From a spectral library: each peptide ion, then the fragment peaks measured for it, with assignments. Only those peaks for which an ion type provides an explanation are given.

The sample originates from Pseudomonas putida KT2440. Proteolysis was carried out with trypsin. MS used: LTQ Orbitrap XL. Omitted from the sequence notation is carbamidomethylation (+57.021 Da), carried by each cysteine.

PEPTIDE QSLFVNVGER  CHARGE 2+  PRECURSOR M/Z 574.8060
84.045=393 [imm. E-H2O]|86.097=10000 [imm. L/I]|101.071=851 [a1]|120.081=7006 [imm. F]|
173.128=1102 [internal-SL-CO]|175.119=451 [y1]|198.087=1591 [b2-H2O]|201.123=394 [internal-SL]|
216.097=814 [b2]|311.169=392 [b3-H2O]|361.183=1083 [y3]|565.801=6731 [p-H2O^2+]|
673.360=4990 [y6]|820.432=4381 [y7]|933.516=1796 [y8]
Probability: 99%

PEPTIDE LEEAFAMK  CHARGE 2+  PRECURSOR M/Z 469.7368
86.097=10000 [imm. L/I]|102.055=173 [imm. E]|120.081=504 [imm. F]|129.102=716 [y1-H2O]|
147.113=526 [y1]|215.139=3583 [a2]|243.134=1624 [b2]|278.153=833 [y2]|
349.190=375 [y3]|496.256=162 [y4]|567.294=181 [y5]|696.337=2327 [y6]|
825.379=1201 [y7]
Probability: 99%

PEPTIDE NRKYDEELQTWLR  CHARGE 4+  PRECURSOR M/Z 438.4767
136.075=3260 [imm. Y]|158.092=2301 [y1-NH3]|159.091=6421 [imm. W]|175.118=8712 [y1]|
288.202=10000 [y2]|339.168=678 [b5^2+]|352.196=671 [y5^2+]|459.204=554 [b7-H2O^2+]|
468.212=3529 [b7^2+]|474.280=6611 [y3]|524.757=2297 [b8^2+]|575.329=5046 [y4]
Probability: 99%

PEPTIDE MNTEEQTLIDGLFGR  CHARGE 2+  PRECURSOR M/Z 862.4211
120.081=3454 [imm. F]|175.119=674 [y1]|232.140=2488 [y2]|246.090=5857 [b2]|
347.139=1550 [b3]|379.209=3606 [y3]|549.313=10000 [y5]|664.341=9267 [y6]|
777.425=8883 [y7]|890.510=5145 [y8]|991.554=7898 [y9]|1119.609=5953 [y10]|
1248.653=6912 [y11]|1377.705=2026 [y12]|1478.744=2013 [y13]
Probability: 99%